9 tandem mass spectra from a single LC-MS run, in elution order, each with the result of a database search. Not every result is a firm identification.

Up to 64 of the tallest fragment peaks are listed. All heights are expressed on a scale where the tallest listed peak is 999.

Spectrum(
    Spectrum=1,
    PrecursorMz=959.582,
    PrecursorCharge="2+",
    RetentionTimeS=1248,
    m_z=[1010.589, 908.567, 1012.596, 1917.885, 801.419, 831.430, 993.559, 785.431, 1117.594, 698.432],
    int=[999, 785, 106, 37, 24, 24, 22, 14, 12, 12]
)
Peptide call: no confident match

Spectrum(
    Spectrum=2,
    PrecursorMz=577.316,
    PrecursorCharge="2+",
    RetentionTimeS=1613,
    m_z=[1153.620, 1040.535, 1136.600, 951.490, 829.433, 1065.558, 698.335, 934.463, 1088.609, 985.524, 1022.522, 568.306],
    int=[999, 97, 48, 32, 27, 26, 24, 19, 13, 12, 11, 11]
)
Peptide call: APRCVQRGPGL - 0.90
Formula: C48H84N18O13S
Bond coverage: 3 of 10
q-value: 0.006
Protein match: Folliculin-interacting protein 2 (FNIP2, Q9P278)
Matched peaks:
ion	m/z
y(8)+	829.433
y(9)+	985.524
b(10)+	1022.522
y(10)-NH3+	1065.558
prec-H2O++	568.306
prec+	1153.620

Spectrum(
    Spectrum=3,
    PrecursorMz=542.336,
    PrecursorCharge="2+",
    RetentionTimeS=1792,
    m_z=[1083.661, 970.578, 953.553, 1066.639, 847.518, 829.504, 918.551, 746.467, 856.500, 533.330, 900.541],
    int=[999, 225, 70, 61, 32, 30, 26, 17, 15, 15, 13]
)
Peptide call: LPQTRRISL - 0.60
Matched peaks:
ion	m/z
y(8)+	970.578
y(7)-NH3+	856.500
y(8)-NH3+	953.553
b(7)-H2O+	847.518
prec-H2O++	533.330
prec+	1083.661

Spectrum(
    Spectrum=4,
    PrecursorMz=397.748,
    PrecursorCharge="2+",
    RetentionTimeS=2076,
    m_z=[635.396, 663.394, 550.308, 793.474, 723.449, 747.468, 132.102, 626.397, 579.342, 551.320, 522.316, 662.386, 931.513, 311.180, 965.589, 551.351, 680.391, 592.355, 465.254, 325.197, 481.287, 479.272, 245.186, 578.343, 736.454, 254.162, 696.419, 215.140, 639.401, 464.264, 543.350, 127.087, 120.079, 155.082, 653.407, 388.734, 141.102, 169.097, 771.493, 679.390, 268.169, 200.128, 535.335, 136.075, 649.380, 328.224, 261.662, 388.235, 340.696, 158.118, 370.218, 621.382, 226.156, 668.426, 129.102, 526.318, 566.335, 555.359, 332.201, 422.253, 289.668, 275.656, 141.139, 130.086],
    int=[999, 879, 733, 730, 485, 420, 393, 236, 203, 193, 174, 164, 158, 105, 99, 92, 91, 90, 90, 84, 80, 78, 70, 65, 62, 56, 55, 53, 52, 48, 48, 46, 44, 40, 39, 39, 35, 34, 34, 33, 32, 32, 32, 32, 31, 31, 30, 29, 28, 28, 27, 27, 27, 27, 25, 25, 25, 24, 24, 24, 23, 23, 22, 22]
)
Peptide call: APRPGALL - 0.95
Formula: C36H63N11O9
Bond coverage: 7 of 7
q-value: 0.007
Protein match: E1A-binding protein p400 (EP400, Q96L91)
Matched peaks:
ion	m/z
y(1)+	132.102
y(2)+	245.186
y(6)+	626.397
y(7)+	723.449
b(2)+	169.097
b(3)+	325.197
b(4)+	422.253
b(5)+	479.272
b(6)+	550.308
b(6)++	275.656
b(7)+	663.394
b(7)++	332.201
a(2)+	141.102
a(6)+	522.316
a(7)+	635.396
internal-RPG	311.180
internal-PRPGAL	592.355

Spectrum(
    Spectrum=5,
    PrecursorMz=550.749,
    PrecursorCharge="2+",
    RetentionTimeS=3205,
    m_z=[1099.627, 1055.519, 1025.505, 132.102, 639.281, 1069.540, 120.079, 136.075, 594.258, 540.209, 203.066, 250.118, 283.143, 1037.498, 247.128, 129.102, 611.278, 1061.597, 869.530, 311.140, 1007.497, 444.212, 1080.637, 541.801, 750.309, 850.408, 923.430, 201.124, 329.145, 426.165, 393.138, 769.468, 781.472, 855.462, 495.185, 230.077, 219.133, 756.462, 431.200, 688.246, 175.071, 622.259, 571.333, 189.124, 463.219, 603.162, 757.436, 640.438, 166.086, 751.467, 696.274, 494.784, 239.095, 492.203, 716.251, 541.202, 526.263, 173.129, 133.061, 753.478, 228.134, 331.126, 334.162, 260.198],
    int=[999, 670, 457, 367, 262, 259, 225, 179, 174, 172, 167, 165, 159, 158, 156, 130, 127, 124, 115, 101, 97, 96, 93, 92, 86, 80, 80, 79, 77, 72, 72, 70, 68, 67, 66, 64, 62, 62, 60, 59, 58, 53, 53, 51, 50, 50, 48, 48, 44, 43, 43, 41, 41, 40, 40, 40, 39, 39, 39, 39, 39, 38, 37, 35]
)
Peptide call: FYDNVQSDL - 0.98
Formula: C49H69N11O18
Bond coverage: 7 of 8
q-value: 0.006
Protein match: Sodium-coupled neutral amino acid symporter 1 (SLC38A1, Q9H2H9)
Matched peaks:
ion	m/z
y(1)+	132.102
y(2)+	247.128
y(3)+	334.162
b(2)+	311.140
b(3)+	426.165
b(4)+	540.209
b(5)+	639.281
y(4)-H2O+	444.212
b(5)-NH3+	622.259
b(6)-NH3+	750.309
a(2)+	283.143
a(5)+	611.278
internal-DNV	329.145
internal-QSD	331.126
internal-YDN	393.138
imm. F	120.079
imm. Y	136.075

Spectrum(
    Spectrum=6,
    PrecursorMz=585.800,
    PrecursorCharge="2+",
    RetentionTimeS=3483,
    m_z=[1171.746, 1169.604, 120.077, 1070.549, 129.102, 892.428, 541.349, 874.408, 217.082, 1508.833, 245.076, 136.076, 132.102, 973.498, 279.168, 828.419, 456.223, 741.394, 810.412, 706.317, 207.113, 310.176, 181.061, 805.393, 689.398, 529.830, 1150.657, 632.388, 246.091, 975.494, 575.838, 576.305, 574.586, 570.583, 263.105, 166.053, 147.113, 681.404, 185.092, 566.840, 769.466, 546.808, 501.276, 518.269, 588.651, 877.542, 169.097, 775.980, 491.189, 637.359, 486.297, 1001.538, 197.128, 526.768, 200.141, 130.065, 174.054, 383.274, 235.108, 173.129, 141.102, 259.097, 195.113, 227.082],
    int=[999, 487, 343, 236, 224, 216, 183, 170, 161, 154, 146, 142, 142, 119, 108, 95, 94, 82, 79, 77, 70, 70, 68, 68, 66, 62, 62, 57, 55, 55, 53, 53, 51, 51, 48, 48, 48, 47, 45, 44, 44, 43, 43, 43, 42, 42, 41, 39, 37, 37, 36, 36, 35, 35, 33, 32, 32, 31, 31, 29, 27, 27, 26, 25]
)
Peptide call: KPM(ox)GFEVSFL - 0.85
Formula: C55H83N11O15S
Bond coverage: 5 of 9
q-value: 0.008
Protein match: Zinc finger protein 292 (ZNF292, O60281)
Matched peaks:
ion	m/z
y(1)+	132.102
y(2)+	279.168
y(6)+	741.394
b(6)+	706.317
b(7)+	805.393
b(8)+	892.428
y(5)-H2O+	576.305
b(8)-H2O+	874.408
b(9)-CH4SO+	975.494

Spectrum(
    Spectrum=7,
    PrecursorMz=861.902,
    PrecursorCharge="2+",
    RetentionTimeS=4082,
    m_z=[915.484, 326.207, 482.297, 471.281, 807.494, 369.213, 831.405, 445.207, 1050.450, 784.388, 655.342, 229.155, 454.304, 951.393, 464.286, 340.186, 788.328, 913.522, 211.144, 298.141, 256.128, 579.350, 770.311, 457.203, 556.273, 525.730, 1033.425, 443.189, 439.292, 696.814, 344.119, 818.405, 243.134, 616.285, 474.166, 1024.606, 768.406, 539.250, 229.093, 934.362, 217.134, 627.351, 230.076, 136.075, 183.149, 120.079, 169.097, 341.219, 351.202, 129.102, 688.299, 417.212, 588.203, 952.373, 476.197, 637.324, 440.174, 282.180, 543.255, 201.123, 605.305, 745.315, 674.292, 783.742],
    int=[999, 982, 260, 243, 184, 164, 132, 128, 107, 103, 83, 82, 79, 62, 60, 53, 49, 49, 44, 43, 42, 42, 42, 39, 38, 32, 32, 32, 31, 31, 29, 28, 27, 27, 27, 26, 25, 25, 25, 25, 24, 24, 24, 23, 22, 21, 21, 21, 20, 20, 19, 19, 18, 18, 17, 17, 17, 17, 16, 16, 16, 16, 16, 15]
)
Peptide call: NPM(ox)DNSIYVLDNNVV - 0.55; NPM(ox)DNSLYVLDNNVV - 0.35
Leucine and isoleucine cannot be told apart here.
Matched peaks under the best match:
ion	m/z
b(4)+	474.166
b(5)+	588.203
b(7)+	788.328
b(8)+	951.393
b(9)+	1050.450
y(6)-H2O+	655.342
b(7)-H2O+	770.311
b(8)-NH3+	934.362
b(9)-NH3+	1033.425
imm. Y	136.075

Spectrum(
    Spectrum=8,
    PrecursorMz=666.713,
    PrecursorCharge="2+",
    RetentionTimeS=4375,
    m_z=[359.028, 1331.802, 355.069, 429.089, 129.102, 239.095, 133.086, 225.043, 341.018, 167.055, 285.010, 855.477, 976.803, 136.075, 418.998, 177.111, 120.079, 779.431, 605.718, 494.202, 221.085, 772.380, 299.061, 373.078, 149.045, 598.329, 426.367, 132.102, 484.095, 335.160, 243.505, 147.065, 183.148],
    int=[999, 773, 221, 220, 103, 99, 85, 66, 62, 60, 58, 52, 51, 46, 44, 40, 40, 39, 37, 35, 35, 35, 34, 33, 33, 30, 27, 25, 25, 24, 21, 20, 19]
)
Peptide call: no confident match

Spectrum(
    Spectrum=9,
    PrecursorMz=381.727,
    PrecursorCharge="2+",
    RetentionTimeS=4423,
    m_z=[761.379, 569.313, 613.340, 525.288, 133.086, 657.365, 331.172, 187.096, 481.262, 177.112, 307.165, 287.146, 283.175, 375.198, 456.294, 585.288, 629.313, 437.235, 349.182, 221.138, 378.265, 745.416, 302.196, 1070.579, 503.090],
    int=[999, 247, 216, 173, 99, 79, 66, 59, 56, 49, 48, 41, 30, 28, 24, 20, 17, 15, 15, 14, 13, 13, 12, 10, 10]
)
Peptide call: not identified

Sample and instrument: Sample from Homo sapiens. Sample details: strain: C1R.B*07:02; material: B-lymphoblastoid cells; genotype: transfected with HLA-B*07:02; treatment: uninfected; extract: HLA class I peptides immunopurified with W6/32 antibody; fraction: pool 6. Take into account that no protease digestion was applied to these peptides. MS instrument: Q Exactive.